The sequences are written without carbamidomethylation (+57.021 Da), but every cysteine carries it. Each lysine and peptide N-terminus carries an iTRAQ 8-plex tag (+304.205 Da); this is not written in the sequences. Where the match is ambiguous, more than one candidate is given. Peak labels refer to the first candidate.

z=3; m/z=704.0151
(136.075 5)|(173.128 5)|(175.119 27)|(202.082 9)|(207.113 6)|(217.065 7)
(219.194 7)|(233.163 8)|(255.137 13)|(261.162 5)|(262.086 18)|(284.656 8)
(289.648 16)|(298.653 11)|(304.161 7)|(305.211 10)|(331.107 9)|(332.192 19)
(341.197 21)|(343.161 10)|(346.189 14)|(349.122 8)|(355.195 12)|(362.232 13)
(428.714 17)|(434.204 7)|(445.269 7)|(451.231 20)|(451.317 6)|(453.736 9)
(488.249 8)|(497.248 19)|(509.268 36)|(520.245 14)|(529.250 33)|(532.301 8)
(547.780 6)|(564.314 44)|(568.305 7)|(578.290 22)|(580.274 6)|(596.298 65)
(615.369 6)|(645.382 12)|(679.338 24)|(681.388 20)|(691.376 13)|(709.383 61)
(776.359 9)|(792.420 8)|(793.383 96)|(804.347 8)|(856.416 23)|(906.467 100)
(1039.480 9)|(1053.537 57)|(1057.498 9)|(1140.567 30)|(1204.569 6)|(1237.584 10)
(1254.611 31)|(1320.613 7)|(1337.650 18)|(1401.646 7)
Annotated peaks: 175.119 is y1, 202.082 is internal NS, 233.163 is internal FI-CO, 261.162 is internal FI, 262.086 is internal M(+15.99)N, 304.161 is y2, 305.211 is cleaved tag, 343.161 is internal IND, 362.232 is b1, 434.204 is y3-NH3, 445.269 is b2-CH4SO, 451.231 is y3, 453.736 is y7 2+, 509.268 is b2, 532.301 is b3-CH4SO, 564.314 is y4, 568.305 is a3, 578.290 is b3-H2O, 596.298 is b3, 645.382 is b4-CH4SO, 679.338 is y5, 681.388 is a4, 691.376 is b4-H2O, 709.383 is b4, 776.359 is y6-NH3, 792.420 is b5-CH4SO, 793.383 is y6, 856.416 is b5, 906.467 is y7, 1039.480 is b7-H2O, 1053.537 is y8, 1057.498 is b7, 1140.567 is y9, 1204.569 is b8, 1237.584 is y10-NH3, 1254.611 is y10, 1337.650 is y11-CH4SO, 1401.646 is y11
Ranked matches:
- GM(+15.99)SIM(+15.99)NSFINDIFER, 99%
Modified residues: oxidation on M2 and oxidation on M5 | Chemical formula: C84[13C]7H144N23[15N]O29S2 | Monoisotopic mass: 2109.0178 Da | Precursor mass error: +2.7 ppm | Intensity explained: 75% | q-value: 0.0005 | Measured neutral mass: 2109.023 Da

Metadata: The biological source of the sample is Phaeodactylum tricornutum. Recorded for this sample: material: cells. The proteins had been digested by trypsin. The instrument in this experiment was LTQ Orbitrap Velos.